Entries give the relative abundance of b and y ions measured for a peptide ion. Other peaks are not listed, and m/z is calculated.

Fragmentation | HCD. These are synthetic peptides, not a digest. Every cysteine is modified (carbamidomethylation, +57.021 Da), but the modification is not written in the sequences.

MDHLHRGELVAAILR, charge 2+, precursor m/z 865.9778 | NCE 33
175.119 12 y1
288.203 2 y2
384.134 5 b3
488.725 1 b8++
497.218 2 b4
545.267 1 b9++
594.801 2 b10++
617.873 2 y11++
630.319 6 b11++
634.277 1 b5
642.430 1 y6
665.838 11 b12++
674.415 2 y12++
722.380 3 b13++
742.944 100 y13++
755.514 3 y7
778.922 1 b14++
790.378 2 b6
847.399 1 b7
941.578 7 y9
976.442 2 b8
1188.594 1 b10
1259.631 1 b11
1443.753 1 b13
1556.837 4 b14

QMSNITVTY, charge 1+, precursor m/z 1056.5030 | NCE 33
182.081 5 y1
260.106 75 b2
283.129 34 y2
347.138 41 b3
461.181 100 b4
574.265 53 b5
675.313 33 b6
774.381 20 b7
875.429 8 b8

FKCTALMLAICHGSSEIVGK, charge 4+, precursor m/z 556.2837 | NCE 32
147.113 23 y1
204.134 63 y2
276.171 7 b2
303.203 28 y3
388.711 6 y8++
416.287 10 y4
457.241 23 y9++
537.249 48 b4
537.256 48 y10++
593.798 45 y11++
608.286 35 b5
629.316 100 y12++
685.858 91 y13++
719.393 13 y7
721.370 50 b6
751.379 38 y14++
752.367 18 b13++
776.415 38 y8
852.411 33 b7
913.474 29 y9
1073.504 16 y10

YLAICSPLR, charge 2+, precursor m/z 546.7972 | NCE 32
175.119 3 y1
277.155 36 b2
288.203 1 y2
316.663 2 y5++
348.192 18 b3
373.205 2 y6++
385.256 6 y3
408.723 1 y7++
461.276 1 b4
465.266 1 y8++
472.288 11 y4
632.318 44 y5
745.403 29 y6
816.440 100 y7
929.524 8 y8

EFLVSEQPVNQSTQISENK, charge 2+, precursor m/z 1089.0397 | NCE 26
147.113 2 y1
261.156 10 y2
277.118 13 b2
390.198 41 y3
390.202 41 b3
477.230 43 y4
489.271 18 b4
576.303 7 b5
590.314 14 y5
672.841 3 y12++
705.345 10 b6
718.373 10 y6
819.421 4 y7
833.404 32 b7
844.908 9 y15++
894.442 18 y16++
906.453 18 y8
950.984 8 y17++
1029.525 3 b9
1034.511 10 y9
1148.554 26 y10
1344.675 100 y12
1472.734 9 y13
1601.777 7 y14
1688.809 10 y15

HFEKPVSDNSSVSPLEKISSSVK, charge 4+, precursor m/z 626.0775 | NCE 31
147.113 76 y1
246.181 20 y2
285.135 67 b2
320.166 17 b5++
369.700 35 b6++
374.732 31 y7++
413.216 26 b7++
414.177 20 b3
420.245 16 y4
439.253 12 y8++
470.730 62 b8++
507.277 65 y5
527.751 13 b9++
542.270 19 b15+++
542.272 19 b4
544.322 96 y10++
571.267 14 b10++
585.285 14 b16+++
587.838 66 y11++
614.783 34 b11++
620.361 100 y6
637.372 16 y12++
639.325 14 b5
654.013 12 y19+++
664.318 38 b12++
680.888 35 y13++
707.833 80 b13++
724.404 59 y14++
748.456 49 y7
756.360 17 b14++
781.425 32 y15++
788.748 32 y22+++
812.902 27 b15++
825.425 17 b7
838.939 34 y16++
877.499 62 y8
882.455 64 y17++
941.471 12 b17++
980.515 40 y19++
990.583 28 y9
1087.636 68 y10
1174.668 36 y11

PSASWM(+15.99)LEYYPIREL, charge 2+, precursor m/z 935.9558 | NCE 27
132.102 1 y1
185.092 12 b2
256.129 16 b3
343.161 18 b4
417.246 15 y3
529.241 10 b5
530.330 3 y4
627.382 100 y5
676.276 10 b6
764.879 2 y11++
789.360 9 b7
790.446 43 y6
805.887 11 b13++
843.913 2 y13++
870.409 14 b14++
887.429 2 y14++
918.403 15 b8
953.509 39 y7
1081.466 14 b9
1082.552 39 y8
1195.636 36 y9
1244.529 17 b10
1341.582 1 b11
1342.671 27 y10
1454.666 3 b12
1528.750 13 y11
1615.782 12 y12
1686.820 5 y13
1773.852 4 y14

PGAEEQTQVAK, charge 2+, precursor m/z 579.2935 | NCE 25
147.113 56 y1
155.081 79 b2
218.150 100 y2
226.119 69 b3
317.218 30 y3
355.161 84 b4
484.204 38 b5
546.325 50 y5
674.383 35 y6
803.426 80 y7
841.369 27 b8
932.468 66 y8
940.437 53 b9
1003.505 50 y9
1011.474 42 b10
1060.527 93 y10

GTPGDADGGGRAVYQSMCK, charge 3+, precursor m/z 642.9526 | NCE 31
147.113 13 y1
159.076 19 b2
307.143 24 y2
313.151 3 b4
428.178 3 b5
438.184 3 y3
525.216 7 y4
628.797 2 y11++
653.275 2 y5
657.308 60 y12++
714.822 31 y13++
750.340 33 y14++
807.854 37 y15++
816.338 10 y6
836.364 100 y16++
884.891 69 y17++

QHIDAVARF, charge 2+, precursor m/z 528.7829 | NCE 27
166.086 24 y1
266.125 21 b2
322.187 5 y2
379.209 12 b3
393.224 21 y3
446.243 13 b8++
464.754 29 y8++
492.293 18 y4
494.236 1 b4
563.330 35 y5
565.273 1 b5
664.341 1 b6
678.357 92 y6
735.378 2 b7
791.441 100 y7

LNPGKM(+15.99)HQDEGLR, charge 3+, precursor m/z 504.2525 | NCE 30
175.119 5 y1
228.134 16 b2
345.224 4 y3
474.267 9 y4
501.227 4 y8++
565.275 5 y9++
589.294 7 y5
593.785 13 y10++
642.312 100 y11++
699.333 4 y12++
717.353 4 y6
854.411 6 y7
1001.447 2 y8